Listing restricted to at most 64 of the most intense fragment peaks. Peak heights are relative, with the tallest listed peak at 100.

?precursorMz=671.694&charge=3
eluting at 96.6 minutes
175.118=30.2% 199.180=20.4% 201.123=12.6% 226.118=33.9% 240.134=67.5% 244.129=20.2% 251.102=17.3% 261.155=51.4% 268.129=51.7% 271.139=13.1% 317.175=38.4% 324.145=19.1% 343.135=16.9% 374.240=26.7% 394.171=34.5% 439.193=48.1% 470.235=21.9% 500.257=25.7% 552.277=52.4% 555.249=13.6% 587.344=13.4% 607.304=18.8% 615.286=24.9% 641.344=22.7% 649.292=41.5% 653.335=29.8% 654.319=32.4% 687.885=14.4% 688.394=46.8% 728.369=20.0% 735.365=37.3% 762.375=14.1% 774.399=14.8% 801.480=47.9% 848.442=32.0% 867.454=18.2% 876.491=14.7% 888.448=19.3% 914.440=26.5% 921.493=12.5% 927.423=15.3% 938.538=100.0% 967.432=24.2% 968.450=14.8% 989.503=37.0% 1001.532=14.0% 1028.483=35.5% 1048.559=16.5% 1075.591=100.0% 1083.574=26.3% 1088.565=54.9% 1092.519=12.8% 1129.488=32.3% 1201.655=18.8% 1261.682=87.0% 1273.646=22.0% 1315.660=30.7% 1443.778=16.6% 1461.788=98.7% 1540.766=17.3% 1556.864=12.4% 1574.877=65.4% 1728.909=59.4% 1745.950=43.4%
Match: [Gln->pyro-Glu]-QGVGNLSIWHHLTNVLNK (confidence 99%)
Modifications: cyclisation to pyroglutamate on the N-terminus
Chemical formula: C91H141N27O25
Intensity explained: 56%
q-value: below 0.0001
Source protein: Uncharacterized protein (g.19952, A0A1B6GMB1)
Protein positions: 140-157
Observed mass: 2012.060 Da
Stretches of unproven order: Q1-V3, G4-N5, N17-K18
Fragment assignments:
* 261.155 = y_2
* 374.240 = y_3
* 587.344 = y_5
* 688.394 = y_6
* 801.480 = y_7
* 938.538 = y_8
* 1075.591 = y_9
* 1261.682 = y_10
* 687.885 = y_11^2+
* 1461.788 = y_12
* 1574.877 = y_13
* 1745.950 = y_15
* 268.129 = b_3
* 439.193 = b_5
* 552.277 = b_6
* 1540.766 = b_14
* 244.129 = y_2-NH3
* 1443.778 = y_12-H2O
* 1556.864 = y_13-H2O
* 1728.909 = y_15-NH3
* 251.102 = b_3-NH3
* 735.365 = b_8-NH3
* 762.375 = b_14-NH3^2+
* 240.134 = a_3
* 201.123 = int(LS)
* 271.139 = int(VGN)
* 324.145 = int(WH)
Probable second peptide in the scan: ILQDLDTWNWLDSHTR/3 at m/z 671.67, with y_1 175.118, y_4 500.257, y_5 615.286, y_6 728.369, y_8 1028.483

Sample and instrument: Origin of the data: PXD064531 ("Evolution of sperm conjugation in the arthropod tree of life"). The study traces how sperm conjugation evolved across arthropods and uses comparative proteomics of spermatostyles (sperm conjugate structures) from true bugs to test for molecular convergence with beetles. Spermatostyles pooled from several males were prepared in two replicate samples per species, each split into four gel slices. The protein sample was treated with trypsin for digestion. Acquisition instrument: Orbitrap Fusion Lumos.